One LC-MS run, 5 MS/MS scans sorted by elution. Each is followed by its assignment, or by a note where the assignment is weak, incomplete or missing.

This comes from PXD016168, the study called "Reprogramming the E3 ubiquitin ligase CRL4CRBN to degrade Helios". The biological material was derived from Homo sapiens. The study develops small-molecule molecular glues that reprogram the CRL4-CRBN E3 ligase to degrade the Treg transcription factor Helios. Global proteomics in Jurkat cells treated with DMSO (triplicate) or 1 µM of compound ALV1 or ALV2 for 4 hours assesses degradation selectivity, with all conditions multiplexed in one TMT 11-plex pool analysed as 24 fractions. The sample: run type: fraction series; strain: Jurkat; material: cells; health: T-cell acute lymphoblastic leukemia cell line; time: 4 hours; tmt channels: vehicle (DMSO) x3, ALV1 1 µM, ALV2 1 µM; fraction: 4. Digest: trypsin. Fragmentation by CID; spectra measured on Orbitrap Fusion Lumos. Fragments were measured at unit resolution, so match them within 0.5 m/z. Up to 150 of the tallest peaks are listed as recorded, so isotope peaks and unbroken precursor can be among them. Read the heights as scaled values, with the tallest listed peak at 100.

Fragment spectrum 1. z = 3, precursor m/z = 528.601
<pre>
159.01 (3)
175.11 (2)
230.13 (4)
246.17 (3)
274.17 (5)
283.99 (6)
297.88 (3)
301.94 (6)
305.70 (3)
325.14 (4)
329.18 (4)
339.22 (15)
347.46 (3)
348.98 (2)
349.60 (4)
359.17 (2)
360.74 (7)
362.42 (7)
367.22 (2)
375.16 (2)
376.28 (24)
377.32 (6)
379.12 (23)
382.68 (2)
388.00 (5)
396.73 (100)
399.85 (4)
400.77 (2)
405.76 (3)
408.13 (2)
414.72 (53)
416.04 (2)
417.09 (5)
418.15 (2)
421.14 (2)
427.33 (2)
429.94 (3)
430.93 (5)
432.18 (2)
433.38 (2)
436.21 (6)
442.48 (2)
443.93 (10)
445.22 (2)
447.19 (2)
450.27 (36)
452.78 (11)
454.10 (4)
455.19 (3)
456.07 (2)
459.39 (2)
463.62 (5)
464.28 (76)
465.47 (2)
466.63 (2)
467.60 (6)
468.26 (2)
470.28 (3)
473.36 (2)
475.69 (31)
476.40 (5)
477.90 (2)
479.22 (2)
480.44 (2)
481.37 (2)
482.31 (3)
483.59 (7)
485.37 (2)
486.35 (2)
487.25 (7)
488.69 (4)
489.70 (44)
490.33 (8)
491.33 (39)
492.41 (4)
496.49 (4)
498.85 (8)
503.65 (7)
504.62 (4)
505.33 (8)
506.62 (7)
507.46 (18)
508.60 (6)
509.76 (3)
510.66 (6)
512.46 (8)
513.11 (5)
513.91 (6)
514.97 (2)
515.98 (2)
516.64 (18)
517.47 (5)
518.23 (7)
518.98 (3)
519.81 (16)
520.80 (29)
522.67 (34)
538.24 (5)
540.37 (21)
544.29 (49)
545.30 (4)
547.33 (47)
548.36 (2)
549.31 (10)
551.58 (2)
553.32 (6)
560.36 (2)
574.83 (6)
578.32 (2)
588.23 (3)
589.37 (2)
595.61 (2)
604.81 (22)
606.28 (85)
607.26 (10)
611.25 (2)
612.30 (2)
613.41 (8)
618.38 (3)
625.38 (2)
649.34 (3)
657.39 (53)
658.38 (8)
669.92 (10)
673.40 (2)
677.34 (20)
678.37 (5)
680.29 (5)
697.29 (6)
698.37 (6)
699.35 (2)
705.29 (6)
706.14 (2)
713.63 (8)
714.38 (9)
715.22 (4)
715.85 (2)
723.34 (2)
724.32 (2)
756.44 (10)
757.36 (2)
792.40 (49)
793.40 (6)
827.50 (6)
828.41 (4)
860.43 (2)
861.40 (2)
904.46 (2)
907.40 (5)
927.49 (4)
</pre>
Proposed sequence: [+229.1629]-FYHDWN[+0.9840]DK[+229.1629]
Assignment confidence: very high
PTMs: a TMT 6/10/11-plex tag on the N-terminus, deamidation on N6 and a TMT 6/10/11-plex tag on K8
Molecular formula: C69[13C]8H104N14[15N]2O20
Bonds covered: 5 of 7
Protein's organism: Homo sapiens
Measured neutral mass: 1582.781 Da
Interpreted peaks:
- b3²⁺, 339.22
- y1, 376.28
- y4²⁺ or b4²⁺, 396.73
- b5²⁺, 489.70
- y2, 491.33
- y2 iso1, 492.41
- b2, 540.37
- b6²⁺, 547.33
- y3, 606.28
- y3 iso1, 607.26
- a3, 649.34
- b3, 677.34
- b3 iso1, 678.37
- y4 or b4, 792.40
- y5, 907.40

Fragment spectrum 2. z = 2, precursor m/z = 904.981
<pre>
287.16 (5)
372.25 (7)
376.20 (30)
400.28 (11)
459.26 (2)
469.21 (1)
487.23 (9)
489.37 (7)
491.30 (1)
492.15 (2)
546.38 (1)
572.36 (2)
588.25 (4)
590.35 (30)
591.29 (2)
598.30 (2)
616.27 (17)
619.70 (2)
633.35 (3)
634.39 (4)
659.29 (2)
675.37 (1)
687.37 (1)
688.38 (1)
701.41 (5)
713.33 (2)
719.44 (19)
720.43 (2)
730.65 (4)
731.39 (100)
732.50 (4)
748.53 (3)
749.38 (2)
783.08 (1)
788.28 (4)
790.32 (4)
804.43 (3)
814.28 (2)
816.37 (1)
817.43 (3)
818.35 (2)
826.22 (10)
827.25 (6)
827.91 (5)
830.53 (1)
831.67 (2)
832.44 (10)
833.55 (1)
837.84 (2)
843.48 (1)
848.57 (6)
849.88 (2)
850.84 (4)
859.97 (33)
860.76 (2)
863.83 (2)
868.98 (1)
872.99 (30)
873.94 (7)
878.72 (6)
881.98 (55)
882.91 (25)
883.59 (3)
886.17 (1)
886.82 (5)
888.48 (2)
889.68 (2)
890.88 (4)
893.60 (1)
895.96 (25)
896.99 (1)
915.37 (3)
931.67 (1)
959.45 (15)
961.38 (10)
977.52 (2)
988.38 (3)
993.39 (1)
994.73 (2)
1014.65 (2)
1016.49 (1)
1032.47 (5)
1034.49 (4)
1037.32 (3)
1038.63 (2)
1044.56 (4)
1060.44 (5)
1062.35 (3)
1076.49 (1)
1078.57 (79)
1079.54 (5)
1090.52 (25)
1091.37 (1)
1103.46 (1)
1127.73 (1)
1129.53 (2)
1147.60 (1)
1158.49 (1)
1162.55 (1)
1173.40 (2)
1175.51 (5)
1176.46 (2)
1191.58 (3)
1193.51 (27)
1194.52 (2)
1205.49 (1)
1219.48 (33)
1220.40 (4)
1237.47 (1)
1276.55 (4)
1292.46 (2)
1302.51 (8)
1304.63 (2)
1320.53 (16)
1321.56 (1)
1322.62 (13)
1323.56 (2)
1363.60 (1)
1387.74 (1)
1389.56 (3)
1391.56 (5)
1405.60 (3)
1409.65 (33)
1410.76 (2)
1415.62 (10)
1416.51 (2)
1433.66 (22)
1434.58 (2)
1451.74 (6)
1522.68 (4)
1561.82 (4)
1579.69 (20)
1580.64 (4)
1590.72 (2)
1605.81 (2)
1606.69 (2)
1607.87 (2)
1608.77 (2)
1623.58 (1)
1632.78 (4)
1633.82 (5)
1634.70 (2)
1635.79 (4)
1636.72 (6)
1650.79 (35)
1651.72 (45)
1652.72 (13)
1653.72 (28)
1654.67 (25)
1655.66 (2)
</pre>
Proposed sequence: [+229.1629]-GLSEDTT[+27.9949]EETLK[+229.1629]
Assignment confidence: high
PTMs: a TMT 6/10/11-plex tag on the N-terminus, formylation on T7 and a TMT 6/10/11-plex tag on K12
Molecular formula: C71[13C]8H131N15[15N]2O30
Bonds covered: 11 of 11
Protein's organism: Homo sapiens
Measured neutral mass: 1807.947 Da
Interpreted peaks:
- b1, 287.16
- a2, 372.25
- y1, 376.20
- b2, 400.28
- b3, 487.23
- y2, 489.37
- y3, 590.35
- y3 iso1, 591.29
- b4-H2O, 598.30
- b4, 616.27
- y4-H2O, 701.41
- b5-H2O, 713.33
- y4, 719.44
- y4 iso1, 720.43
- b5, 731.39
- b5 iso1, 732.50
- a6, 804.43
- b6, 832.44
- b6 iso1, 833.55
- y5, 848.57
- precursor-H2O²⁺, 895.96
- y6-H2O, 959.45
- b7, 961.38
- y6, 977.52
- y7, 1078.57
- y7 iso1, 1079.54
- b8, 1090.52
- b8 iso1, 1091.37
- y8-H2O, 1175.51
- y8, 1193.51
- y8 iso1, 1194.52
- b9, 1219.48
- b9 iso1, 1220.40
- b10-H2O, 1302.51
- y9-H2O, 1304.63
- b10, 1320.53
- b10 iso1, 1321.56
- y9, 1322.62
- y9 iso1, 1323.56
- y10-H2O, 1391.56
- y10, 1409.65
- y10 iso1, 1410.76
- b11-H2O, 1415.62
- b11-H2O iso1, 1416.51
- b11, 1433.66
- b11 iso1, 1434.58
- y11, 1522.68

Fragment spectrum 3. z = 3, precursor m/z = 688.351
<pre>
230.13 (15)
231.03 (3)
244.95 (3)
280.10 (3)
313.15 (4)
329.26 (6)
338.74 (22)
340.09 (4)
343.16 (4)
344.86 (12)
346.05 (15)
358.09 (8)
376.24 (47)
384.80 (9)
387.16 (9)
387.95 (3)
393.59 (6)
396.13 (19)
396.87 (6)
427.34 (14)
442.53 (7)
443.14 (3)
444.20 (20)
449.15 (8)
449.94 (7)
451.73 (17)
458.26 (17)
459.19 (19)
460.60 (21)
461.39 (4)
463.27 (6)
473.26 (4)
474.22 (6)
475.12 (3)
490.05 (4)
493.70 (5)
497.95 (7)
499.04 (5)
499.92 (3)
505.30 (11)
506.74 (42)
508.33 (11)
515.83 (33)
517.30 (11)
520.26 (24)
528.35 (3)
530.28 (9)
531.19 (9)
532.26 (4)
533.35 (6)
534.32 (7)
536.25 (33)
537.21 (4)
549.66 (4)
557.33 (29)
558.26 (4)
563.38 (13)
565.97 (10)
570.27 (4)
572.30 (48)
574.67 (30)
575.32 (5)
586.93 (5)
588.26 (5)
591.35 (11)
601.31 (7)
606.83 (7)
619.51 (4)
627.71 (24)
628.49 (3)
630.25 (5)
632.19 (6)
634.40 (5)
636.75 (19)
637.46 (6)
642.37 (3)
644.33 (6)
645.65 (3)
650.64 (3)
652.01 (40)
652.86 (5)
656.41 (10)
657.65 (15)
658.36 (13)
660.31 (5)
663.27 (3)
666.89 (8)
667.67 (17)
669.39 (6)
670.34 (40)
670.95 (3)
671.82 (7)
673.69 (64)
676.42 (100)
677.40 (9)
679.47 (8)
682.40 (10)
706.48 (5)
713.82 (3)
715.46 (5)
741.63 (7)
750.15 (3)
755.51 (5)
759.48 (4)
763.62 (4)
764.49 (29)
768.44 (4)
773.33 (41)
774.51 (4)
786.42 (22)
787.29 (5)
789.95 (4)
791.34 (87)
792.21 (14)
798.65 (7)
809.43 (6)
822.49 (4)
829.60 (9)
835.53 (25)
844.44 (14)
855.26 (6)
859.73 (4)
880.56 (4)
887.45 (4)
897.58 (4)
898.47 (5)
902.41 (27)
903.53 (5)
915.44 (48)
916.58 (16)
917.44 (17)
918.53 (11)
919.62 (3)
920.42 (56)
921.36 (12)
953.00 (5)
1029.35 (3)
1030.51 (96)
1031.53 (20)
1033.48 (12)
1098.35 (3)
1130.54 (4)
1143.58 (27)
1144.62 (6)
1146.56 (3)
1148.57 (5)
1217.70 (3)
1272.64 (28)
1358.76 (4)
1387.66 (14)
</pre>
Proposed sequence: [+229.1629]-VDIQTEDLEDGT[-18.0106]C[+57.0215]K[+229.1629]
Assignment confidence: high
PTMs: a TMT 6/10/11-plex tag on the N-terminus, dehydration on T12, carbamidomethylation on C13 and a TMT 6/10/11-plex tag on K14
Molecular formula: C81[13C]8H145N19[15N]2O32S
Bonds covered: 11 of 13
Protein's organism: Homo sapiens
Measured neutral mass: 2062.031 Da
Interpreted peaks:
- b1, 329.26
- y4²⁺, 338.74
- y1, 376.24
- y5²⁺, 396.13
- b2, 444.20
- b7-H2O²⁺, 506.74
- y7-H2O²⁺, 508.33
- b7²⁺, 515.83
- y7²⁺, 517.30
- y2, 536.25
- y2 iso1, 537.21
- b3, 557.33
- b3 iso1, 558.26
- b8-H2O²⁺, 563.38
- b8²⁺, 572.30
- y8²⁺, 574.67
- y3-H2O, 601.31
- b9²⁺, 636.75
- y4-H2O, 658.36
- y4, 676.42
- y4 iso1, 677.40
- precursor-H2O³⁺, 682.40
- b12²⁺, 764.49
- b5-H2O, 768.44
- y5-H2O, 773.33
- y5-H2O iso1, 774.51
- b5, 786.42
- b5 iso1, 787.29
- y5, 791.34
- y5 iso1, 792.21
- b13-H2O²⁺, 835.53
- b13²⁺, 844.44
- b6-NH3, 898.47
- y6-H2O, 902.41
- y6-H2O iso1, 903.53
- b6, 915.44
- b6 iso1, 916.58
- y6, 920.42
- y6 iso1, 921.36
- b7, 1030.51
- b7 iso1, 1031.53
- y7, 1033.48
- b8, 1143.58
- b8 iso1, 1144.62
- y8, 1148.57
- b9, 1272.64
- b10, 1387.66

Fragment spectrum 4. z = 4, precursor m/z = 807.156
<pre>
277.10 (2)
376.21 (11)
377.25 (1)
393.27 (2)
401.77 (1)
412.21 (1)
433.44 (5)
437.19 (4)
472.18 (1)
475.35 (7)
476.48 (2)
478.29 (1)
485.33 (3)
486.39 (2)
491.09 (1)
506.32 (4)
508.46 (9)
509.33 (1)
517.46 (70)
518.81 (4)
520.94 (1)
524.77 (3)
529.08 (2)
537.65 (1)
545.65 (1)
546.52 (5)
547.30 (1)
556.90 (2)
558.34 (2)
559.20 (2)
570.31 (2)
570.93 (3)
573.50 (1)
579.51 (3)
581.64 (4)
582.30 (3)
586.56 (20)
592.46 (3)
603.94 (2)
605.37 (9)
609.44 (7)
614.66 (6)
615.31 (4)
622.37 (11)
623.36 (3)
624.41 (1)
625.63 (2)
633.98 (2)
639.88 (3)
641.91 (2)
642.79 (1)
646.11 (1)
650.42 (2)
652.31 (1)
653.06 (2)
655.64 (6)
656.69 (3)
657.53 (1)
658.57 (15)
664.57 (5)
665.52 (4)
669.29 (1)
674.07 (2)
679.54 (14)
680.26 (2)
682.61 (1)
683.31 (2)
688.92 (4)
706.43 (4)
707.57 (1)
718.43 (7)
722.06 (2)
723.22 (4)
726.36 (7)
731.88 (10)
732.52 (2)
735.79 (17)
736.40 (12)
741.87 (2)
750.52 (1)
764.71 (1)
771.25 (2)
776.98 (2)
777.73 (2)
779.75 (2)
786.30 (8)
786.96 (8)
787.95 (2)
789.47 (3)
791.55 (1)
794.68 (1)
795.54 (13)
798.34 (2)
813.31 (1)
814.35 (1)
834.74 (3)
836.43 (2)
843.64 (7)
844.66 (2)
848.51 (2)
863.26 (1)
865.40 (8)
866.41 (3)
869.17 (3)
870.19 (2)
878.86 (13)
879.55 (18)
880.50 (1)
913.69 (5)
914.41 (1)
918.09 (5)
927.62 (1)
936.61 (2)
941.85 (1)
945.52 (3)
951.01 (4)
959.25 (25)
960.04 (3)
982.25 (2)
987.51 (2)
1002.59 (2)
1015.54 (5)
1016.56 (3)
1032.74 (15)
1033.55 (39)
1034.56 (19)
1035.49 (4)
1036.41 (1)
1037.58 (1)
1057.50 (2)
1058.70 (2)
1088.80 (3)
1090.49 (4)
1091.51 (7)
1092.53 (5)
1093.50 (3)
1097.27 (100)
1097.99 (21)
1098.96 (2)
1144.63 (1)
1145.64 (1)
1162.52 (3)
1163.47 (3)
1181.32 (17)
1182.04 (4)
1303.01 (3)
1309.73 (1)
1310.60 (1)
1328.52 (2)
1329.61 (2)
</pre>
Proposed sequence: [+229.1629]-AYHEQLSVAEITNAC[+57.0215]FEPAN[+0.9840]QM[+15.9949]VK[+229.1629]
Assignment confidence: moderate
Other contenders: [+229.1629]-AYHEQLSVAEITNAC[+57.0215]FEPANQ[+0.9840]M[+15.9949]VK[+229.1629] [very low]
The fragments leave the site open.
Measured neutral mass: 3224.595 Da
Interpreted peaks (best match):
- y1, 376.21
- y1 iso1, 377.25
- y2, 475.35
- y2 iso1, 476.48
- y7²⁺, 517.46
- y3-NH3, 605.37
- y3, 622.37
- y3 iso1, 623.36
- b10²⁺, 679.54
- b11²⁺ or y10²⁺, 735.79
- b12²⁺, 786.30
- y5, 865.40
- y5 iso1, 866.41
- b14²⁺ or y13²⁺, 878.86
- b15²⁺, 959.25
- y7-H2O, 1015.54
- b16²⁺, 1032.74
- y7, 1033.55
- y7 iso1, 1034.56
- b17²⁺, 1097.27
- y8, 1162.52
- y8 iso1, 1163.47
- b19²⁺, 1181.32

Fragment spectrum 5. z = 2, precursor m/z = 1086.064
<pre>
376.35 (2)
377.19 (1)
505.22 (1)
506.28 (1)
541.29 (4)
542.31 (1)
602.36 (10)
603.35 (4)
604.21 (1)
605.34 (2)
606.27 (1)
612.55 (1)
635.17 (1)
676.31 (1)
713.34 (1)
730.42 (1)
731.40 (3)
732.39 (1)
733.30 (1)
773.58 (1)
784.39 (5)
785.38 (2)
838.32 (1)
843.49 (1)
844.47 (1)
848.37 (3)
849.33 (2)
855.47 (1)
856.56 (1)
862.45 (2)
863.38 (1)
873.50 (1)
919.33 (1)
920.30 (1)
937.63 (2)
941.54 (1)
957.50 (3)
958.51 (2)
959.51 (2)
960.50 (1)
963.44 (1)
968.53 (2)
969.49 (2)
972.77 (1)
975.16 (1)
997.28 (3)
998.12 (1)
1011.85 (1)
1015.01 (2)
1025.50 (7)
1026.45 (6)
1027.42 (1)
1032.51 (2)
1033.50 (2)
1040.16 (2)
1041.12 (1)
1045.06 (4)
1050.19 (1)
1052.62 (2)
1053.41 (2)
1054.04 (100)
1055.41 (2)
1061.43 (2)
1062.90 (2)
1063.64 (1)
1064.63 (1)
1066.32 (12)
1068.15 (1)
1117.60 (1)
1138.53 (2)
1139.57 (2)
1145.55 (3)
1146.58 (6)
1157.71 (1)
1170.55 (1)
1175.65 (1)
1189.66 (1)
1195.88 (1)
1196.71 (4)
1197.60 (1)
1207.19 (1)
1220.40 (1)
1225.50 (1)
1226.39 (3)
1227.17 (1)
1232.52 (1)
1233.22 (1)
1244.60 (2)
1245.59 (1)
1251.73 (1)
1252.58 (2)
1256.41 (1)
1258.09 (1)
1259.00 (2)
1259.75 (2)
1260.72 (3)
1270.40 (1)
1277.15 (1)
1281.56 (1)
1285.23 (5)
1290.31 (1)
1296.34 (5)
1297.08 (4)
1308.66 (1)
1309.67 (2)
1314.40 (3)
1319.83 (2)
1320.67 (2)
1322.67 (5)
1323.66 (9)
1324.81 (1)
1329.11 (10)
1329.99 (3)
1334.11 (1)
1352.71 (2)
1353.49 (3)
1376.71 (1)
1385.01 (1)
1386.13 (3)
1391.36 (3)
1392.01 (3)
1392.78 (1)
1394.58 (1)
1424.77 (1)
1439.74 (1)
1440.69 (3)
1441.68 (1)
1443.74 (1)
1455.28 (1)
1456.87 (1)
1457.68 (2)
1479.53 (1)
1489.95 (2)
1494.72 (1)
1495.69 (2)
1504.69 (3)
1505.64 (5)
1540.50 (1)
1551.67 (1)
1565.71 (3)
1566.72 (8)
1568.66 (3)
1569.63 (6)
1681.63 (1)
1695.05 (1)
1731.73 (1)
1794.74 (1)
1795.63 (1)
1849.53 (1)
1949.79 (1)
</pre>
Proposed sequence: [+229.1629]-M[+15.9949]IDAGDALIYMEPEK[+229.1629] via the M+1 peak
Assignment confidence: high
PTMs: a TMT 6/10/11-plex tag on the N-terminus, oxidation on M1 and a TMT 6/10/11-plex tag on K15
Molecular formula: C90[13C]8H158N18[15N]2O30S2
Bonds covered: 7 of 14
Protein's organism: Homo sapiens
Measured neutral mass: 2170.113 Da (M+1 peak)
Interpreted peaks:
- y3, 602.36
- y3 iso1, 603.35
- b3, 605.34
- y4, 731.40
- y4 iso1, 732.39
- b6, 848.37
- b6 iso1, 849.33
- y5, 862.45
- y5 iso1, 863.38
- y6, 1025.50
- b8, 1032.51
- b8 iso1, 1033.50
- y7, 1138.53
- y7 iso1, 1139.57
- b9, 1145.55
- y9, 1322.67
- y12, 1565.71
- b12, 1568.66